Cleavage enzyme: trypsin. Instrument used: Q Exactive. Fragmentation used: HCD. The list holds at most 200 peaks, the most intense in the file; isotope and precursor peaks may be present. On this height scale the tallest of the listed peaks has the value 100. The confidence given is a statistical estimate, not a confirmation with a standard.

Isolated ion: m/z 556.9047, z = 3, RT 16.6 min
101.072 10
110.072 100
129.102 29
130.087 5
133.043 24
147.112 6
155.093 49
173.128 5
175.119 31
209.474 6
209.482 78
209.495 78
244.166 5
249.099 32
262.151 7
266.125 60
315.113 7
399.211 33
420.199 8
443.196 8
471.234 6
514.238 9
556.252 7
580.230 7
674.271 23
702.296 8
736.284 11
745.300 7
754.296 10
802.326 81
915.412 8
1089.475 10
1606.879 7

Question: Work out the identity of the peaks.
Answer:
* 175.119 = y1 +R
* 262.151 = y2 +S
* 399.211 = y3 +H
* 514.238 = y4 +D
* 674.271 = y5 +C[Carbamidomethyl]
* 745.300 = y6 +A
* 802.326 = y7 +G
* 915.412 = y8 +L
* 1089.475 = y10 +SS
* 702.296 = y13^2+ +PGC[Carbamidomethyl]
* 266.125 = b2 +HQ
* 420.199 = b4 +PG
* 580.230 = b5 +C[Carbamidomethyl]
* 754.296 = b7 +SS
* 249.099 = b2-NH3
* 736.284 = b7-H2O
* 315.113 = int(PGC[Carbamidomethyl])
* 101.072 = Q immonium
* 110.072 = H immonium
* 133.043 = C(cam) immonium

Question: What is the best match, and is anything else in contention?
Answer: HQPGC[Carbamidomethyl]SSLGAC[Carbamidomethyl]DHSR
Conf.: 99%